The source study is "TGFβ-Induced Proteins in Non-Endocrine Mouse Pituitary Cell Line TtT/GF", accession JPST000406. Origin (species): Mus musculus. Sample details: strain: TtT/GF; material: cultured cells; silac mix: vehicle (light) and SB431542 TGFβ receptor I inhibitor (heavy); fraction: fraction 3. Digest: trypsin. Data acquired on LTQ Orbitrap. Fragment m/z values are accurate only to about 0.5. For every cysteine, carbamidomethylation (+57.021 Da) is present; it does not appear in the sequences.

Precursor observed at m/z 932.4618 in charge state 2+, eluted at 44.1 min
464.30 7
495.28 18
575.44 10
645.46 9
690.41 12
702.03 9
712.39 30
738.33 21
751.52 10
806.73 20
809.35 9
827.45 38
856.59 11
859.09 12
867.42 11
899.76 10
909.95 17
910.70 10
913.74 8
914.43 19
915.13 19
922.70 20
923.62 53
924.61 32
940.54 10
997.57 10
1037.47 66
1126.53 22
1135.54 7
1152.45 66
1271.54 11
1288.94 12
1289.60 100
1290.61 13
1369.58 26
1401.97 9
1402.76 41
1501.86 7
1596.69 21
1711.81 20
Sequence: FSQVLHDIGENEGGIDK[+6.0201]
Probability: 99%
Molecular formula: C74[13C]6H124N22O29
Monoisotopic mass: 1862.9106 Da
Matched intensity: 77%
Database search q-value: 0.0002
Observed mass: 1862.909 Da
Marked peaks: 495.28 y5 | 738.33 y7 | 867.42 y8 | 1037.47 y10 | 1152.45 y11 | 1289.60 y12 | 645.46 y12^2+ | 1402.76 y13 | 702.03 y13^2+ | 1501.86 y14 | 751.52 y14^2+ | 859.09 y16^2+ | 575.44 b5 | 712.39 b6 | 827.45 b7 | 940.54 b8 | 997.57 b9 | 1126.53 b10 | 1369.58 b12 | 1596.69 b15 | 1711.81 b16 | 856.59 b16^2+ | 1135.54 y11-NH3 | 1271.54 y12-H2O | 809.35 b7-H2O | 923.62 precursor-H2O^2+ | 1290.61 y12 13C